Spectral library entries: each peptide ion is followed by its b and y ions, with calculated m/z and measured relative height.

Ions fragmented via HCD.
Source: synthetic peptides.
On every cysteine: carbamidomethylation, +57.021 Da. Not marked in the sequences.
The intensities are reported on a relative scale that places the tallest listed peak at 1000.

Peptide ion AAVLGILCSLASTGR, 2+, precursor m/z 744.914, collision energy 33
143.081   110 "b2"
175.119   50 "y1"
232.140   150 "y2"
242.150   730 "b3"
333.188   110 "y3"
355.234   90 "b4"
412.255   340 "b5"
420.220   200 "y4"
426.206   10 "y8(2+)"
482.748   30 "y9(2+)"
491.257   230 "y5"
525.340   170 "b6"
604.341   110 "y6"
624.342   30 "y12(2+)"
638.424   40 "b7"
691.373   320 "y7"
798.454   10 "b8"
851.404   860 "y8"
964.488   1000 "y9"
1077.572   250 "y10"
1134.594   960 "y11"
1247.678   220 "y12"
1346.746   20 "y13"

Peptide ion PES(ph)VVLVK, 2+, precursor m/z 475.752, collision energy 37
147.113   1000 "y1"
227.103   370 "b2"
246.181   520 "y2"
359.265   360 "y3"
394.101   320 "b3"
458.334   140 "y4"
493.169   80 "b4"
557.402   40 "y5"
592.238   440 "b5"
705.322   30 "b6"
724.400   20 "y6"

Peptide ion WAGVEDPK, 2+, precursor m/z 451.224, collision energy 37
147.113   150 "y1"
244.166   1000 "y2"
258.124   50 "b2"
315.145   50 "b3"
359.193   30 "y3"
488.235   20 "y4"
644.325   40 "y6"
715.362   40 "y7"

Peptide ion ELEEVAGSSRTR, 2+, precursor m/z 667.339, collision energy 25
175.119   250 "y1"
372.177   125 "b3"
417.233   375 "y8(2+)"
481.754   750 "y9(2+)"
501.219   250 "b4"
546.276   250 "y10(2+)"
600.288   125 "b5"
602.818   1000 "y11(2+)"
663.353   250 "y6"
734.390   375 "y7"

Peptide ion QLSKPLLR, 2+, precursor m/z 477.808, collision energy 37
175.119   450 "y1"
242.150   40 "b2"
249.674   20 "y4(2+)"
288.203   40 "y2"
313.721   20 "y5(2+)"
329.182   20 "b3"
401.287   40 "y3"
413.779   20 "y7(2+)"
498.340   1000 "y4"
626.435   110 "y5"
713.467   600 "y6"
780.498   20 "b7"
826.551   60 "y7"

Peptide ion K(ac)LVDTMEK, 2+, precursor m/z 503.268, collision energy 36
147.113   270 "y1"
276.155   320 "y2"
284.197   340 "b2"
383.265   130 "b3"
407.196   260 "y3"
498.292   50 "b4"
508.244   480 "y4"
599.340   30 "b5"
623.271   390 "y5"
722.339   1000 "y6"
835.423   410 "y7"

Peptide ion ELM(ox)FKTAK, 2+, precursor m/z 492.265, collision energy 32
147.113   837 "y1"
218.150   316 "y2"
243.134   255 "b2"
297.684   41 "y5(2+)"
319.198   633 "y3"
371.202   531 "y6(2+)"
390.169   143 "b3"
427.744   398 "y7(2+)"
447.293   500 "y4"
594.361   1000 "y5"
665.333   31 "b5"
741.396   796 "y6"
766.380   61 "b6"
837.417   102 "b7"

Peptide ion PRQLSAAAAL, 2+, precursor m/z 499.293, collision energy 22
132.102   130 "y1"
203.139   290 "y2"
274.176   60 "y3"
327.190   10 "b6(2+)"
345.213   20 "y4"
362.709   230 "b7(2+)"
398.227   1000 "b8(2+)"
433.746   770 "b9(2+)"
495.304   50 "b4"
503.282   10 "y6"
582.336   30 "b5"
653.373   60 "b6"
724.410   190 "b7"
795.447   530 "b8"
866.484   240 "b9"

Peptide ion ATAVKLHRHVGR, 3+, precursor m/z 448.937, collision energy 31
173.092   160 "b2"
175.119   140 "y1"
244.129   40 "b3"
312.688   30 "y5(2+)"
381.218   100 "y6(2+)"
437.760   260 "y7(2+)"
468.268   70 "y4"
501.807   620 "y8(2+)"
551.341   530 "y9(2+)"
557.336   30 "b10(2+)"
586.860   1000 "y10(2+)"
637.384   260 "y11(2+)"

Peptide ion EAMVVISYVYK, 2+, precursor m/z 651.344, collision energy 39
147.113   240 "y1"
201.087   1000 "b2"
310.176   720 "y2"
332.127   330 "b3"
409.245   280 "y3"
431.196   30 "b4"
572.308   170 "y4"
659.340   340 "y5"
772.424   290 "y6"
871.492   310 "y7"
970.561   80 "y8"
1101.601   20 "y9"

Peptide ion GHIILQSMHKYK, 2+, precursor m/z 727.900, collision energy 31
147.113   150 "y1"
195.088   1000 "b2"
308.172   910 "b3"
310.176   160 "y2"
421.256   270 "b4"
438.271   90 "y3"
534.340   150 "b5"
573.316   70 "b10(2+)"
575.330   110 "y4"
630.860   60 "y10(2+)"
654.848   90 "b11(2+)"
662.398   60 "b6"
699.390   50 "y11(2+)"
706.370   70 "y5"
793.403   140 "y6"
921.461   140 "y7"
1017.530   40 "b9"
1034.545   300 "y8"
1145.625   50 "b10"
1147.629   450 "y9"
1260.713   280 "y10"

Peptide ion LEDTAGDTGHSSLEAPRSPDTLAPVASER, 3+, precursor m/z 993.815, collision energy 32
175.119   520 "y1"
243.134   370 "b2"
358.161   270 "b3"
459.209   120 "b4"
530.246   120 "b5"
658.352   180 "y6"
702.294   80 "b7"
729.389   100 "y7"
748.397   450 "y14(2+)"
783.915   600 "y15(2+)"
848.437   180 "y16(2+)"
869.406   100 "b17(2+)"
904.979   110 "y17(2+)"
943.521   340 "y9"
948.495   460 "y18(2+)"
992.011   540 "y19(2+)"
997.422   80 "b10"
1060.540   350 "y20(2+)"
1089.051   360 "y21(2+)"
1139.575   510 "y22(2+)"
1155.600   70 "y11"
1161.546   60 "b23(2+)"
1197.088   250 "y23(2+)"
1225.599   1000 "y24(2+)"
1242.632   90 "y12"
1261.118   280 "y25(2+)"
1311.641   90 "y26(2+)"
1338.641   90 "b27(2+)"
1369.155   120 "y27(2+)"
1484.650   80 "b15"